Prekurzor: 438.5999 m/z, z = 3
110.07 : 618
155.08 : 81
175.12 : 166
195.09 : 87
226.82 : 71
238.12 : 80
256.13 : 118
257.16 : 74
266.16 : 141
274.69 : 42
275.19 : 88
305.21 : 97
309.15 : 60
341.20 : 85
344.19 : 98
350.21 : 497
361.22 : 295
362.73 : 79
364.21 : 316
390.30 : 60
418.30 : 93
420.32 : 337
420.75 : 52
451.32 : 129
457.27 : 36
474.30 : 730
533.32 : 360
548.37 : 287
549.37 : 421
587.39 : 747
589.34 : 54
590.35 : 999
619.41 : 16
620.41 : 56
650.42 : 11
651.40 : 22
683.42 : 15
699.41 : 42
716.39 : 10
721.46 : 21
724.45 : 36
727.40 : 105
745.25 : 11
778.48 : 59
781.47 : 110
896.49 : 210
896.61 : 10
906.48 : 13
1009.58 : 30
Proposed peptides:
#1 (+304.21)-IDGHLISVR	99%
Calculated monoisotopic mass: 1312.7788 Da; Mass error: -0.7 ppm; Share of listed intensity explained: 66%; Cleavages seen: 7 of 8; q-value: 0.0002; Precursor neutral mass: 1312.778 Da
Peaks accounted for:
110.07 : 618 immonium H
155.08 : 81 unknown
175.12 : 166 y1+
195.09 : 87 internal GH
226.82 : 71 unknown
238.12 : 80 unknown
256.13 : 118 unknown
257.16 : 74 y2-NH3+
266.16 : 141 unknown
274.69 : 42 unknown
275.19 : 88 unknown
305.21 : 97 whole tag
309.15 : 60 unknown
341.20 : 85 unknown
344.19 : 98 y3-NH3+
350.21 : 497 unknown
361.22 : 295 y3+
362.73 : 79 y6++
364.21 : 316 b4++
390.30 : 60 a1+
418.30 : 93 b1+
420.32 : 337 unknown
420.75 : 52 b5++
451.32 : 129 unknown
457.27 : 36 y4-NH3+
474.30 : 730 y4+
533.32 : 360 b2+
548.37 : 287 unknown
549.37 : 421 unknown
587.39 : 747 y5+
589.34 : 54 unknown
590.35 : 999 b3+
619.41 : 16 unknown
620.41 : 56 unknown
650.42 : 11 unknown
651.40 : 22 unknown
683.42 : 15 unknown
699.41 : 42 a4+
716.39 : 10 unknown
721.46 : 21 unknown
724.45 : 36 y6+
727.40 : 105 b4+
745.25 : 11 unknown
778.48 : 59 unknown
781.47 : 110 y7+
896.49 : 210 y8+
896.61 : 10 unknown
906.48 : 13 unknown
1009.58 : 30 unknown

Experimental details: Proteolysis was carried out with trypsin. The mass spectrometer used for acquisition was Orbitrap Fusion Lumos.